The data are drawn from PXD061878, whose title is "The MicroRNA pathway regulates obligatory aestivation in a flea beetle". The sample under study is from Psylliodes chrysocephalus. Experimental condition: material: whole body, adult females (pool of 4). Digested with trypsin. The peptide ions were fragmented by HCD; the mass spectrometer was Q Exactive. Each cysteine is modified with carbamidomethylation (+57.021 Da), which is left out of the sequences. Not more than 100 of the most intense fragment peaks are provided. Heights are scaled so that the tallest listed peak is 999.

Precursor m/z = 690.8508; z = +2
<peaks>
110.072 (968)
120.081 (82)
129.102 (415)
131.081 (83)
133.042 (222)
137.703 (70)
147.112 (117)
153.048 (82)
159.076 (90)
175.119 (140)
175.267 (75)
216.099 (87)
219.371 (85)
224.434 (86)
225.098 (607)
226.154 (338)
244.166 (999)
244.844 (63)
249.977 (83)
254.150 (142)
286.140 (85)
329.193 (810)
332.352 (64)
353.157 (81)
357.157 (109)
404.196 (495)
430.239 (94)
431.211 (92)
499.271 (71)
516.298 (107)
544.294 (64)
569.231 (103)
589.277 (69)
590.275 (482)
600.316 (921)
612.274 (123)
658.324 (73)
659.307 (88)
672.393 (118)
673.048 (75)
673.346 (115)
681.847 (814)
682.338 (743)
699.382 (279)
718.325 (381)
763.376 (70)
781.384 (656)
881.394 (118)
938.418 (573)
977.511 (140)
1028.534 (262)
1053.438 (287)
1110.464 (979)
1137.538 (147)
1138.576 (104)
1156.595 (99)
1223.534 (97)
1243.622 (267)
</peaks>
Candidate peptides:
1. HSQSEIVPVCPK	99%
Elemental formula: C59H97N17O19S
Mass error: +0.2 ppm
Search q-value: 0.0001
Species: Psylliodes chrysocephalus
Observed mass: 1379.687 Da
Residues the ladder does not order: S4-E5, P8-V9
Peaks accounted for: 110.07 (imm. H), 129.10 (y1-18), 133.04 (imm. C(cam)), 147.11 (y1), 216.10 (internal SQ), 225.10 (b2), 226.15 (y2-18), 244.17 (y2), 353.16 (b3), 357.16 (internal PVC), 404.20 (y3), 431.21 (b8-17^2), 569.23 (b5), 600.32 (y5), 681.85 (precursor-18^2), 682.34 (precursor-17^2), 699.38 (y6), 763.38 (b7-18), 781.38 (b7), 977.51 (b9), 1028.53 (y9), 1137.54 (b10), 1138.58 (y10-18), 1156.60 (y10), 1243.62 (y11)